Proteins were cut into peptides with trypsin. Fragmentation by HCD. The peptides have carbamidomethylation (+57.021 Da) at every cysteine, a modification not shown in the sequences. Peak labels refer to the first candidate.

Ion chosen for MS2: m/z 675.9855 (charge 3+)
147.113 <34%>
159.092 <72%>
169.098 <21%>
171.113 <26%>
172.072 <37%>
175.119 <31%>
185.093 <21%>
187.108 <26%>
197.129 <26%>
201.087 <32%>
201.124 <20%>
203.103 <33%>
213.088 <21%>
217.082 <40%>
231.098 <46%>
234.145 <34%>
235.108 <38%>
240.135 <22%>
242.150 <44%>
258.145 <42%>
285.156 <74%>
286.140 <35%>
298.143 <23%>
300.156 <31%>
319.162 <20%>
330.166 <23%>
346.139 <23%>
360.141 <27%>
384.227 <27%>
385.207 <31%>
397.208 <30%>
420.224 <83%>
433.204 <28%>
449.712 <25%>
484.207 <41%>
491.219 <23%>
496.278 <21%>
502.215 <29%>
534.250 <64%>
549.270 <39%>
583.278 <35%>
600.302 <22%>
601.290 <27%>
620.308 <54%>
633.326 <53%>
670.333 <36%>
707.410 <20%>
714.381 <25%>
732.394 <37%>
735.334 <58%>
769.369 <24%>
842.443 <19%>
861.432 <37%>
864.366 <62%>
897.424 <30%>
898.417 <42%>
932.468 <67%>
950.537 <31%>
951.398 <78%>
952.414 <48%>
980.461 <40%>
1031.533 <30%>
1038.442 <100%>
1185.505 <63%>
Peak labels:
y1	147.11
y2	234.15
y3	420.22
y4	549.27
y5	620.31
y6	735.33
y7	864.37
y8	951.40
y9	1038.44
y10	1185.51
b2	172.07
b3	285.16
b4	384.23
b6	600.30
b6-NH3	583.28
internal-SEI	330.17
immonium W	159.09
Best candidate: NGLVSEIQFSSEDAEWSK
Probability: 0.99
Modified residues: none | Formula: C88H132N22O33 | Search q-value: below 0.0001 | Precursor neutral mass: 2024.935 Da | Stretches of unproven order: N1-G2, S5-E6, I7-Q8